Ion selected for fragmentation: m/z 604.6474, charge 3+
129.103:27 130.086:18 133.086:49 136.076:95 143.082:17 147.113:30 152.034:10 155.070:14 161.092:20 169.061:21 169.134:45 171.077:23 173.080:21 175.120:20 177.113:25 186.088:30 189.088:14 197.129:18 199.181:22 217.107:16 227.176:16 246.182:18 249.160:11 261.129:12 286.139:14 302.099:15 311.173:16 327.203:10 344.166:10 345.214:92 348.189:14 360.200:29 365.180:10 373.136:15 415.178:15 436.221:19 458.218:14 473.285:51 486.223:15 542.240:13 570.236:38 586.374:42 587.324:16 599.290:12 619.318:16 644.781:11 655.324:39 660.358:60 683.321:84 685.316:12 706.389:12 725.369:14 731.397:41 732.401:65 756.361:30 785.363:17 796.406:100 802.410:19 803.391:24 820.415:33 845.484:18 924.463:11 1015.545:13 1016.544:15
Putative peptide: (fo)-IGSM(ox)HLLPVNTPYPTK
ID confidence: 0.80
Also possible: IGS(fo)M(ox)HLLPVNTPYPTK 0.05
Localization is not certain.
Source protein: Biotin carboxylase (SMACR_09567, A0A8S8ZG96)
Location: 1496-1511
Protein's organism: Sordaria macrospora
Fragment annotation, assuming the first: 129.103 y1-H2O; 130.086 y1-NH3; 136.076 imm Y; 147.113 y1; 286.139 b3; 311.173 int. PVN; 327.203 y3-H2O; 345.214 y3; 542.240 a5; 570.236 b5; 587.324 y5-H2O; 619.318 b6-CH4SO; 655.324 a6; 683.321 b6; 725.369 b13-H2O 2+; 732.401 b7-CH4SO; 796.406 b7; 802.410 y7-H2O; 803.391 y7-NH3; 820.415 y7; 1016.544 y9

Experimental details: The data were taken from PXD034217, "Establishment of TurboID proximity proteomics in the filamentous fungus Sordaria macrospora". Organism(s): Sordaria macrospora. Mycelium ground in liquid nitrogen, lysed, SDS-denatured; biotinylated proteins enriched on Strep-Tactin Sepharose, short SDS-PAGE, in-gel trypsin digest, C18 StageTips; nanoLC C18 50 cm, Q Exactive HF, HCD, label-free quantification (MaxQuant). Experimental condition: material: mycelium; medium: Sordaria Westergaard's medium with 50 nM biotin and 40 mg/L arginine; time: 4 days growth; treatment: biotin boost 10 µM, 30 min; extract: biotin affinity purification (Strep-Tactin). Digest: trypsin. For these measurements the instrument was Q Exactive HF. The peak lists were processed by MaxQuant, which moves fragments of known charge to their 1+ m/z.